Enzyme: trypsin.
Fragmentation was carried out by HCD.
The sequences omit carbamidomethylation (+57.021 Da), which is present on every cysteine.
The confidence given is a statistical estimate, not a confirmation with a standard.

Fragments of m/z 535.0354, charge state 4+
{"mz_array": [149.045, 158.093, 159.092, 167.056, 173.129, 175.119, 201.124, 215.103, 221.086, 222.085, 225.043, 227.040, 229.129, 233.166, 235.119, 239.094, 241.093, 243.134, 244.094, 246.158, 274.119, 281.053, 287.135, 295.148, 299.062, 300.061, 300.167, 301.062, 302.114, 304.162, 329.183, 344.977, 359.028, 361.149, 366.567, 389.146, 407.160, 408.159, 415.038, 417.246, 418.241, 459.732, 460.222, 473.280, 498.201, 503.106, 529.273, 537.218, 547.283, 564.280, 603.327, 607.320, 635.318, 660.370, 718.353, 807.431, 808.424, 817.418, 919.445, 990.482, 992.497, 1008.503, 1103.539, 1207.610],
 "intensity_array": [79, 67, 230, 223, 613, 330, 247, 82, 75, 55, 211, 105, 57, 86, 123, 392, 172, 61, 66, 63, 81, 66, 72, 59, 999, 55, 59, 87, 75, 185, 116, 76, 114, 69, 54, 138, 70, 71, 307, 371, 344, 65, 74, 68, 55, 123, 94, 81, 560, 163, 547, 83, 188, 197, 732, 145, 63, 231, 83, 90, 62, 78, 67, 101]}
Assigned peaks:
158.093,y1-17
159.092,immonium W
173.129,a2
175.119,y1
201.124,b2
287.135,y2-17
304.162,y2
329.183,b3
417.246,y3
460.222,b4
564.280,int(PHLTD)
603.327,y4
635.318,int(PHLTDA)
718.353,y5
817.418,y6
1207.610,b11
Candidate: TVQMIPHLTDAIVDWIER
Confidence: 0.99
Formula: C96H153N25O28S | Calculated mass: 2136.1038 Da | Backbone bonds with an ion: 10 of 17 | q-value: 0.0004 | Neutral mass: 2136.112 Da